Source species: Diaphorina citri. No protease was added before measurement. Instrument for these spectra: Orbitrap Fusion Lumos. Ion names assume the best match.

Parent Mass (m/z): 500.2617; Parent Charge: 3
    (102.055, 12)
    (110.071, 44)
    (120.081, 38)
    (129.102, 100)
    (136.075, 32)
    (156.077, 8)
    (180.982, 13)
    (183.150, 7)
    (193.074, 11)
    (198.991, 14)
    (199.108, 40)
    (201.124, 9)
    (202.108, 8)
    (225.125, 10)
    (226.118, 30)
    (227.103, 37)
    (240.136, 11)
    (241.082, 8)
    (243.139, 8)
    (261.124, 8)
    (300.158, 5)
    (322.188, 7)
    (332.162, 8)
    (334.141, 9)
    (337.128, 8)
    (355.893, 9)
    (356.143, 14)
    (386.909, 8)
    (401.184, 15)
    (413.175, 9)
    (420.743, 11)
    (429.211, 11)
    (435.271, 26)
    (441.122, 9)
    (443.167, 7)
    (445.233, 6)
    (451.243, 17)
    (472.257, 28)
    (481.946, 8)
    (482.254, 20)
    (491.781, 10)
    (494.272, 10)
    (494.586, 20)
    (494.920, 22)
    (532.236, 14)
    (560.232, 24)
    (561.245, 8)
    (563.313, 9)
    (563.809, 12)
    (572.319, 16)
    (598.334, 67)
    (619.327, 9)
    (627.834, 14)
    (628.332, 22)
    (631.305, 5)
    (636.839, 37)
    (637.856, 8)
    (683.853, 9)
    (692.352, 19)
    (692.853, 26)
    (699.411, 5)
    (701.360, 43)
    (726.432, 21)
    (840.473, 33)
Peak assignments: 322.188 y2 +RF, 435.271 y3 +L, 598.334 y4 +Y, 726.432 y5 +K, 840.473 y6 +N, 420.743 y6²⁺, 572.319 y9²⁺ +GFV, 636.839 y10²⁺ +E, 701.360 y11²⁺ +E, 227.103 b2 +PE, 356.143 b3 +E, 560.232 b5 +GF, 563.809 y9-NH3²⁺, 627.834 y10-H2O²⁺, 628.332 y10-NH3²⁺, 692.352 y11-H2O²⁺, 692.853 y11-NH3²⁺, 199.108 a2, 532.236 a5, 494.586 precursor-NH3³⁺, 334.141 int EGF, 102.055 immonium E, 120.081 immonium F, 136.075 immonium Y, 494.920 precursor-NH3³⁺ 13C
Peptide call: PEEGFVNKYLRF, 99%
Modifications: none; Molecular formula: C71H103N17O19; Explained intensity: 54%; Backbone bonds with an ion: 9 of 11; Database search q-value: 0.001; From protein: Uncharacterized protein LOC103515340 isoform X1 (LOC103515340, A0A1S4EIY3); Location: 205-216; Species: Diaphorina citri; Neutral mass: 1497.763 Da; Stretches of unproven order: G4-F5, R11-F12